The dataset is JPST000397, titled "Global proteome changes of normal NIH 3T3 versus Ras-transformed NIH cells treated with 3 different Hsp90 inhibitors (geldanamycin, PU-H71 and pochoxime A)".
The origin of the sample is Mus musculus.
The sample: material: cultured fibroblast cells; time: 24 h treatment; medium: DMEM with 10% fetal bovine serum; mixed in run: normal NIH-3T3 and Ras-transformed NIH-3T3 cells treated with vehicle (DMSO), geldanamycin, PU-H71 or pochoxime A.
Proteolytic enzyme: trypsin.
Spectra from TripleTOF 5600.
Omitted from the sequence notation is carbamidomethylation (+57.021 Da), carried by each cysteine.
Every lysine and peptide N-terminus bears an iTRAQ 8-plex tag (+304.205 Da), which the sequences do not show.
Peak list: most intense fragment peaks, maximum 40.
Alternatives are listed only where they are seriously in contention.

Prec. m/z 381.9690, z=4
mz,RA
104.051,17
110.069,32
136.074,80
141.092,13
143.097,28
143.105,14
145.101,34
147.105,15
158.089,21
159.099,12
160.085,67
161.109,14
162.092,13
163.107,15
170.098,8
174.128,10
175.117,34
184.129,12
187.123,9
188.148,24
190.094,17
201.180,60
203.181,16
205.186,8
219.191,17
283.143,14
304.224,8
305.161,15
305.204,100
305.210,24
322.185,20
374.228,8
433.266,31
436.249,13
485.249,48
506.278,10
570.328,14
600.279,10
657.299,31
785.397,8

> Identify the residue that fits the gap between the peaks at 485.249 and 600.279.
Observed difference: 115.030. Matching residue: aspartate (D). Residue mass: 115.027.

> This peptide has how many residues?
7 residues long.

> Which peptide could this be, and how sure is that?
MKGDYFR
Confidence: probable

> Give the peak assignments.
104.051 [imm(M)]; 136.074 [imm(Y)]; 158.089 [y1-NH3]; 175.117 [y1]; 305.161 [y2-NH3]; 305.210 [tag ion]; 322.185 [y2]; 436.249 [b1]; 485.249 [y3]; 600.279 [y4]; 657.299 [y5]

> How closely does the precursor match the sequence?
By calculation the m/z is 381.9668, which means an error of +5.8 ppm.